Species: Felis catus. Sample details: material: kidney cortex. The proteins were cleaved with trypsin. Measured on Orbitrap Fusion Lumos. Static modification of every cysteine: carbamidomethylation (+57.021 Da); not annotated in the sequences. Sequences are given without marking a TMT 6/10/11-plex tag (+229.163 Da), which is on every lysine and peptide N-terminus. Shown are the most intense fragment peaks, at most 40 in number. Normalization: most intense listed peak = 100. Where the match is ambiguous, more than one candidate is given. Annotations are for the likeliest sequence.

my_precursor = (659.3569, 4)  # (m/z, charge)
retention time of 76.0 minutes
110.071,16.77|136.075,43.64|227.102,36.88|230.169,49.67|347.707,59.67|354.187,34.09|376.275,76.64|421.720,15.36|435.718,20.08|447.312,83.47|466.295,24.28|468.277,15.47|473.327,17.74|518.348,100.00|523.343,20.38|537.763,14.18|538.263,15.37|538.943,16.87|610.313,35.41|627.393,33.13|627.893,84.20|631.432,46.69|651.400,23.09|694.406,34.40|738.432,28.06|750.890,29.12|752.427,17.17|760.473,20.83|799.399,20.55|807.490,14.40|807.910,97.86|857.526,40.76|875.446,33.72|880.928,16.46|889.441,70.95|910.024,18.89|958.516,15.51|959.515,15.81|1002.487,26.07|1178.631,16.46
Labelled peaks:
immonium H	110.07
immonium Y	136.08
int PE	227.10
cleaved tag	230.17
b4++	347.71
y1	376.28
y2	447.31
b2	466.30
b6++	468.28
y3	518.35
b13+++	538.94
y4	631.43
b4	694.41
b12++	750.89
y5	760.47
b13-NH3++	799.40
b5	807.49
b13++	807.91
y6	857.53
b14-NH3++	880.93
b14++	889.44
b16++	1002.49
b9	1178.63
Sequence: VHLDIQGGEHANNYPEIAAK (confident, 99%)
Modified residues: only the fixed ones
Elemental formula: C111[13C]8H186N30[15N]2O35
Theoretical neutral mass: 2633.3967 Da
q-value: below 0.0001
Order taken from the database: V1-H2, L3-D4, G7-E9, H10-N12